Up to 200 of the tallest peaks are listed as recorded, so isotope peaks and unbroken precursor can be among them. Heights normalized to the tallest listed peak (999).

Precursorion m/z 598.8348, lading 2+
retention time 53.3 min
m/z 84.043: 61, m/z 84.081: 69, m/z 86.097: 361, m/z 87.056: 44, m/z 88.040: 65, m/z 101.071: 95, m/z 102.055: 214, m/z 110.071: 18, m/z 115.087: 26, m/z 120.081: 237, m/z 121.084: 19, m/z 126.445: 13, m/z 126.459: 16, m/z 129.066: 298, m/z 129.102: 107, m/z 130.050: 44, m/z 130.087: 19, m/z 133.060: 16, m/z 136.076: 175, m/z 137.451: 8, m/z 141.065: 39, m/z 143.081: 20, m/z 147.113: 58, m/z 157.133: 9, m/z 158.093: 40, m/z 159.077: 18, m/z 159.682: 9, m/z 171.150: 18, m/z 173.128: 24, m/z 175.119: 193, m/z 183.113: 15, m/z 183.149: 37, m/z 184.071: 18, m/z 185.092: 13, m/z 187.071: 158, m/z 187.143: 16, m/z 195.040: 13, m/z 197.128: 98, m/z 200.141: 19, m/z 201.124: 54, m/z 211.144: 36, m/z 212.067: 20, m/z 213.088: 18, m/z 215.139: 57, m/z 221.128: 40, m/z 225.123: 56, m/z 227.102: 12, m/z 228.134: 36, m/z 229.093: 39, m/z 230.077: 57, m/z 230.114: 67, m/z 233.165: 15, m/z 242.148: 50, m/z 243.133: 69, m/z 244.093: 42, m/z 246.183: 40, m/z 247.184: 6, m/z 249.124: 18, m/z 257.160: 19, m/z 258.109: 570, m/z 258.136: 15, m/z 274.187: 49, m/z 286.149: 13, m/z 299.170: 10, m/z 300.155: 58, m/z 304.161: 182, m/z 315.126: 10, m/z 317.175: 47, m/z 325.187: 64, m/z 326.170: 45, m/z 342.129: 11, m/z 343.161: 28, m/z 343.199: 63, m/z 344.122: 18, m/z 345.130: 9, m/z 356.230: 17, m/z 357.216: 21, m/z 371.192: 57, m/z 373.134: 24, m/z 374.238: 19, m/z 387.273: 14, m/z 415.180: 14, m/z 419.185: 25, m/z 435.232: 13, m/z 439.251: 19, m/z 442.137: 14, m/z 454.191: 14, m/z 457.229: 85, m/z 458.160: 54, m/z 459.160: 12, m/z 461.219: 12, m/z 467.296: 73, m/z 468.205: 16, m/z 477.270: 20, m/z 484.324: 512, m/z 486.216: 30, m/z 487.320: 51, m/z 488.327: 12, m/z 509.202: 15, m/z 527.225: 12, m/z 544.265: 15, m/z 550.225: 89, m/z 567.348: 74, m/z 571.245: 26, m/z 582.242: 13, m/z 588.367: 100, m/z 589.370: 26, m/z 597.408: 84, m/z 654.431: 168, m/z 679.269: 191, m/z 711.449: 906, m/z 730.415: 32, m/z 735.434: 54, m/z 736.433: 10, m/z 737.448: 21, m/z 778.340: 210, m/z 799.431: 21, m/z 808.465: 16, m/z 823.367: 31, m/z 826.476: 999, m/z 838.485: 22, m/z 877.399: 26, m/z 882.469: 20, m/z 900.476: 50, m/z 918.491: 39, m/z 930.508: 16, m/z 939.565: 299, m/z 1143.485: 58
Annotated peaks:
ion	m/z
y1 +R	175.119
y2 +V	274.187
y3 +I	387.273
y4 +P	484.324
y6 +GL	654.431
y7 +G	711.449
y7(2+)	356.230
y8 +D	826.476
y9 +L	939.565
b2 +AG	129.066
b3 +E	258.109
b4 +L	371.192
b5 +D	486.216
y1-17	158.093
y2-17	257.160
y4-17	467.296
y8-18	808.465
b5-18	468.205
b7-18	582.242
a2	101.071
a3	230.114
a4	343.199
int(GE-28)	159.077
int(LP-28)	183.149
int(GE)	187.071
int(LP)	211.144
int(EL-28)	215.139
int(EL-18)	225.123
int(GGL)	228.134
int(DGG)	230.077
int(EL)	243.133
int(GEL)	300.155
int(GGLP)	325.187
int(LDGG)	343.161
int(GELD)	415.180
immonium L/I	86.097
immonium D	88.040
immonium E	102.055
Best match: AGELDGGLPIVR [very high]
Molecular formula: C52H89N15O17; Calculated monoisotopic mass: 1195.6561 Da; Matched intensity: 62%; Bond coverage: 9 of 11; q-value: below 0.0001; Species: Sordaria macrospora

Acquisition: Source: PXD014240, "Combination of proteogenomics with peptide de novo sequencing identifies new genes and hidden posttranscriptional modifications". This one is from Sordaria macrospora. Sample details: strain: R19027 (wild type); genotype: wild type; genome: PRJNA391581; material: mycelium; time: 7 days; medium: BMM liquid medium; method: trypsin digestion, pH 8. The digest was prepared with trypsin.